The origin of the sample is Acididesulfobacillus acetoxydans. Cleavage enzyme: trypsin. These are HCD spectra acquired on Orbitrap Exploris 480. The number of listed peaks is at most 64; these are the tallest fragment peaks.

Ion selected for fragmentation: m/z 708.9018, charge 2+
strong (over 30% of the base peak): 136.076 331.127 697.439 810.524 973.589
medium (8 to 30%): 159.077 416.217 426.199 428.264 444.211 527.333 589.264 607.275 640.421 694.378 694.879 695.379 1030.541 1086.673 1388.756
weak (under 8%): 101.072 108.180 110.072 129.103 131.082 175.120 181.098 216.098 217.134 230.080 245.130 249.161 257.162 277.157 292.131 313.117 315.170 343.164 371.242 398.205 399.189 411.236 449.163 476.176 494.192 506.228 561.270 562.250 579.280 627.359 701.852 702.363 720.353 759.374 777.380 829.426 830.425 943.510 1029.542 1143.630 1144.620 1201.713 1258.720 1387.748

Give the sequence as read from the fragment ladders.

The precursor, m/z 708.9018 with charge state 2+, has neutral mass 1415.789 Da.

Reading the y ions from the C-terminus, with water plus a proton (19.018) as the start:
y1 175.120: +156.102 = R
y3 371.242: +196.122 = a gap that fits P + V (order open)
y4 428.264: +57.022 = G
y5 527.333: +99.069 = V
y6 640.421: +113.088 = L/I
y7 697.439: +57.018 = G
y8 810.524: +113.085 = L/I
y9 973.589: +163.065 = Y
y10 1086.673: +113.084 = L/I
y12 1258.720: +172.047 = a gap that fits D + G (order open)
Remainder from the last y ion to MH+: 158.08 = a gap that fits A + S, or G + T (order open)

Series: b; read from: N-terminus; start: a proton (1.007):
b2 159.077: +158.070 = a gap that fits A + S, or G + T (order open)
b3 216.098: +57.021 = G
b4 331.127: +115.029 = D
b5 444.211: +113.084 = L/I
b6 607.275: +163.064 = Y
b8 777.380: +170.105 = a gap that fits A + V, or G + L/I (order open)

These singly charged ions give only part of the sequence: {158.070}GDLYLGLVG{196.122}R. Leu and Ile weigh the same, so both are written L.

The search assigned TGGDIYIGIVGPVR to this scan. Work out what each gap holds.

158.070 = TG (calculated 158.069)
196.122 = PV (calculated 196.121)
Peptide mass: 1415.777 Da (calculated).

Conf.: 99%
Fragment matches: a2 (131.082), imm(Y) (136.076), b2 (159.077), y1 (175.120), b3 (216.098), GGD internal (230.080), IY-28 internal (249.161), y2-17 (257.162), IY internal (277.157), b4-18 (313.117), b4 (331.127), GGDI internal (343.164), y3 (371.242), y4-17 (411.236), a5 (416.217), b5-18 (426.199), y4 (428.264), b5 (444.211), y5 (527.333), a6 (579.280), b6-18 (589.264), b6 (607.275), y6 (640.421), y7 (697.439), b8-18 (759.374), b8 (777.380), y8 (810.524), y9 (973.589), y10 (1086.673), y12 (1258.720)